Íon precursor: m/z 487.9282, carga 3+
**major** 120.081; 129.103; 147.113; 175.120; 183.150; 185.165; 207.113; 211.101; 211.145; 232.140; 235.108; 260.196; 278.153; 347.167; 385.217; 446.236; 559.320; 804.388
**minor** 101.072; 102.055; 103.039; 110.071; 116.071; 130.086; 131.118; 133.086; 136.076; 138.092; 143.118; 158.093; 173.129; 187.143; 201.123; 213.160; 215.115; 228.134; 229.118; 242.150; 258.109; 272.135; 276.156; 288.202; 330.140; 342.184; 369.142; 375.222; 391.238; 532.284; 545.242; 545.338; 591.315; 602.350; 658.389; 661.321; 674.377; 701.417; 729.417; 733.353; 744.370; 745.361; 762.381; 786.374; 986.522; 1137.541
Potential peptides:
1. SFLQEGAAVIVN[Deamidated]GR: very strong
Elemental formula: C64H104N18O21
Error: +0.3 ppm
Share of listed intensity explained: 62%
Bonds covered: 9 of 13
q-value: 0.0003
Species: Bacillus subtilis
Neutral mass: 1460.763 Da
Fragment ions: 446.236 is y(4) | 232.140 is y(2) | 347.167 is y(3) | 559.320 is y(5) | 207.113 is a(2) | 120.081 is Imm-F | 185.165 is int(VI-CO) | 235.108 is b(2) | 175.120 is y(1) | 804.388 is b(8) | 733.353 is b(7) | 658.389 is y(6) | 330.140 is y(3)-NH3 | 242.150 is int(LQ) | 258.109 is int(QE) | 102.055 is Imm-E | 158.093 is y(1)-NH3 | 213.160 is int(VI) | 786.374 is b(8)-H2O | 986.522 is y(10) | 215.115 is y(2)-NH3 | 101.072 is Imm-Q

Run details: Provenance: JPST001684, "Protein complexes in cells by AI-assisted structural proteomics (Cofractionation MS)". Species: Bacillus subtilis subsp. subtilis str. 168. Conditions of this sample: strain: 168. For digestion, trypsin was used. The peptides were measured on Q Exactive.